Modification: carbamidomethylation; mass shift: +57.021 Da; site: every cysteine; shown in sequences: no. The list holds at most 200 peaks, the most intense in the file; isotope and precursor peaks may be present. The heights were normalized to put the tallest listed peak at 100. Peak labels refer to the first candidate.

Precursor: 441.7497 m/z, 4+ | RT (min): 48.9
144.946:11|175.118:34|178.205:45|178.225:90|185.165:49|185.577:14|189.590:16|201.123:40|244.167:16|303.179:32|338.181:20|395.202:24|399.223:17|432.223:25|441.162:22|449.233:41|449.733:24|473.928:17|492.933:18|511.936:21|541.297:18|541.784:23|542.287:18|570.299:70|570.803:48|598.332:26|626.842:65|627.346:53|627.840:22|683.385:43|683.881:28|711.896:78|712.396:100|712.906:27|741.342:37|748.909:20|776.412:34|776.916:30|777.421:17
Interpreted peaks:
m/z 175.118: y1 +R
m/z 303.179: y2 +Q
m/z 432.223: y3 +E
m/z 741.342: y6 +PPD
m/z 449.233: y7 2+ +R
m/z 570.299: y8 2+ +K[+114.0429]
m/z 626.842: y9 2+ +L
m/z 683.385: y10 2+ +I
m/z 711.896: y11 2+ +G
m/z 776.412: y12 2+ +E
m/z 399.223: b4
m/z 185.165: a2
m/z 449.733: y7 2+ M+1
m/z 570.803: y8 2+ M+1
m/z 627.346: y9 2+ M+1
m/z 683.881: y10 2+ M+1
m/z 712.396: y11 2+ M+1
m/z 776.916: y12 2+ M+1
m/z 777.421: y12 2+ M+2
Possible sequences:
  IVEGILK[+114.0429]RPPDEQR | very high
Modified residues: a diglycine remnant of ubiquitin on K7
Theoretical neutral mass: 1762.9690 Da
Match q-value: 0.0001
Species: Homo sapiens
Precursor neutral mass: 1762.970 Da

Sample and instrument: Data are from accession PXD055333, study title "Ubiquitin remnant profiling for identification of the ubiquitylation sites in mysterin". Material from Homo sapiens was analysed. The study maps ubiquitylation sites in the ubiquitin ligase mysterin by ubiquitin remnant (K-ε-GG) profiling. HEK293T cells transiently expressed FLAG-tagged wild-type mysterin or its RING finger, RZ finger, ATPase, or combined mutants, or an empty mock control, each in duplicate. Conditions of this sample: strain: HEK293T; material: cells; genotype: mysterin RING finger and RZ finger mutant (H4014N/H4509A) overexpression; extract: K-ε-GG ubiquitin remnant peptide enrichment. Peptides were produced with trypsin as the protease. Spectra were recorded on Orbitrap Fusion Lumos using HCD fragmentation.